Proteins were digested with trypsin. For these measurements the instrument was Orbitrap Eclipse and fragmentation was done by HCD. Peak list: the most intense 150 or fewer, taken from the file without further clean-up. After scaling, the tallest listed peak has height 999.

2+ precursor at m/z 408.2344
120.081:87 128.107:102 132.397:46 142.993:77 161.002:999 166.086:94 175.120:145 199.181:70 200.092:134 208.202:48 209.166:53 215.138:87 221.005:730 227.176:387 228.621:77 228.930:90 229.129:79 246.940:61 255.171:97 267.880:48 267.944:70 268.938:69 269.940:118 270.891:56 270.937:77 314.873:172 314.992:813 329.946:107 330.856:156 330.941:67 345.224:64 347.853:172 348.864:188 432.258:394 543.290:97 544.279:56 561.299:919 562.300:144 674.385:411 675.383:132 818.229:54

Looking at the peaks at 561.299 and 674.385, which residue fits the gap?
The spacing comes out at 113.086. That corresponds to leucine or isoleucine (L/I), residue mass 113.084.

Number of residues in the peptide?
It has 7 residues.

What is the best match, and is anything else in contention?
(+42.01)-VLESVAR
Probability: 99%
Other candidates: -

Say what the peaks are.
561.299 is y(5); 674.385 is y(6); 432.258 is y(4); 227.176 is a(2); 175.120 is y(1); 562.300 is y(5) isotope; 675.383 is y(6) isotope; 543.290 is y(5)-H2O; 255.171 is b(2); 229.129 is y(2)-NH3; 345.224 is y(3); 544.279 is y(5)-NH3

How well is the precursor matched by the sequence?
Compared with the calculated m/z (408.2347), the error amounts to -0.8 ppm.

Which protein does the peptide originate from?
CDGSH iron-sulfur domain-containing protein 2 (CISD2, Q8N5K1), residues 2 to 8.